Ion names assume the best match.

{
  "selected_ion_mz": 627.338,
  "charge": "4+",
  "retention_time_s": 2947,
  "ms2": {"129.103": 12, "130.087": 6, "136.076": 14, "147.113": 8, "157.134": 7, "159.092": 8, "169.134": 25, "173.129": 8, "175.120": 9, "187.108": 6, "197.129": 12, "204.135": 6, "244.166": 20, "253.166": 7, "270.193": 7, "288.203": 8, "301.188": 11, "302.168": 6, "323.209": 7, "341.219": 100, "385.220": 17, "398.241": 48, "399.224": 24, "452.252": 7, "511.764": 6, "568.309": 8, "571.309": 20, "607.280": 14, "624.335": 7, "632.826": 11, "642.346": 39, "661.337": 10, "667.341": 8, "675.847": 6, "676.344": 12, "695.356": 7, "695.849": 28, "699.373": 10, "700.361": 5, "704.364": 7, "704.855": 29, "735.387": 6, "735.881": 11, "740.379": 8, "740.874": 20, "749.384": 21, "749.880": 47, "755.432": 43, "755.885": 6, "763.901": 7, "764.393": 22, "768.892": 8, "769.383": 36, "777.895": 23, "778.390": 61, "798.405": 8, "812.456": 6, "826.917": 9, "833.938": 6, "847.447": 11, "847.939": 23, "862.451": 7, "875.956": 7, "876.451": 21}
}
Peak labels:
ion	m/z
y1-H2O	129.103
y1-NH3	130.087
y1	147.113
imm(W)	159.092
int(PV-CO)	169.134
int(PV)	197.129
y2	244.166
b2-NH3	253.166
b2	270.193
y3-H2O	323.209
y3	341.219
b3	385.220
y4-H2O	452.252
b7++	511.764
b8++	568.309
y6-H2O	624.335
b9++	632.826
y6	642.346
b10++	661.337
b11-H2O++	695.849
b5	699.373
b11++	704.855
y7	755.432
b12-H2O++	769.383
b12++	778.390
b13++	826.917
b14++	876.451
Proposed peptides:
* LRDK(+58.01)QWHLEGSFPVLATEPPK (moderate)

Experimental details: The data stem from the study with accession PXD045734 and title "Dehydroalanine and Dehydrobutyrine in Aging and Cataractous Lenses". This sample is of Homo sapiens origin. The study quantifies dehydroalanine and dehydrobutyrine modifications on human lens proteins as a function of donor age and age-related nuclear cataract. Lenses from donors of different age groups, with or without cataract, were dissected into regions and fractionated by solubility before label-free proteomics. The sample: material: lens fiber cells; extract: urea-insoluble fraction; lens region: inner nucleus. The peptides come from proteins digested with trypsin. The measurements used Q Exactive as the mass spectrometer and HCD for fragmentation.